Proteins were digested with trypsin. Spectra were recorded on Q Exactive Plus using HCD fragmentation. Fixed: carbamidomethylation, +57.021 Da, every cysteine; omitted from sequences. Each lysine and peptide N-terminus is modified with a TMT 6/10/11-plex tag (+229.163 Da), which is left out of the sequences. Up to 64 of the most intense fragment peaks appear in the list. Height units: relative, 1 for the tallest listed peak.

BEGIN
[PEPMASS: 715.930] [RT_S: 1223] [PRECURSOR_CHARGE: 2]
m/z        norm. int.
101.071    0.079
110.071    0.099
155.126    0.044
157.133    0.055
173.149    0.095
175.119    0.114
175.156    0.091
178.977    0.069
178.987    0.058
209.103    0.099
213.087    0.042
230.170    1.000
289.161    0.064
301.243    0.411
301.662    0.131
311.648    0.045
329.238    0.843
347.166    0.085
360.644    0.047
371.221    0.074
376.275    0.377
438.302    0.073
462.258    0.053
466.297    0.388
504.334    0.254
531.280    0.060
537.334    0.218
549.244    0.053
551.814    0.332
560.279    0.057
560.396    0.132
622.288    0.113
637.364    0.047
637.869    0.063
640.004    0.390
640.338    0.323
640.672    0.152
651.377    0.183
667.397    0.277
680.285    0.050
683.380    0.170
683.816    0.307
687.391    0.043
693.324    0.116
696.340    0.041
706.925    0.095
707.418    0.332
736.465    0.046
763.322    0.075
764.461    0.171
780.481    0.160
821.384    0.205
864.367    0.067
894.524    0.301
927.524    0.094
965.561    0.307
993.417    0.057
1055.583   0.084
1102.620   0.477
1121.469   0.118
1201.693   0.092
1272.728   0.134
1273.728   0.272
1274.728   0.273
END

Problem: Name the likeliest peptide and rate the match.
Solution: VHANLYQK (0.99)

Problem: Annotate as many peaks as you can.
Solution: y1 = 376.275; y2 = 504.334; y3 = 667.397; y4 = 780.481; y5 = 894.524; y6 = 965.561; y7 = 1102.620; y7++ = 551.814; b1 = 329.238; b2 = 466.297; b3 = 537.334; b4 = 651.377; b5 = 764.461; b6 = 927.524; b7 = 1055.583; a1 = 301.243; a2 = 438.302; a5 = 736.465; prec-H2O++ = 706.925; prec-NH3++ = 707.418; internal-HA = 209.103; Imm-Q = 101.071; Imm-H = 110.071; intact tag = 230.170

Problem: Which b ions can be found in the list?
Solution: b1, b2, b3, b4, b5, b6 and b7.

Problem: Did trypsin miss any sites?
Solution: No missed cleavages.

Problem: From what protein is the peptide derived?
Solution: Rubrerythrin family protein (DQK91_17010, A0A6P1ZDZ5), residues 112 to 119.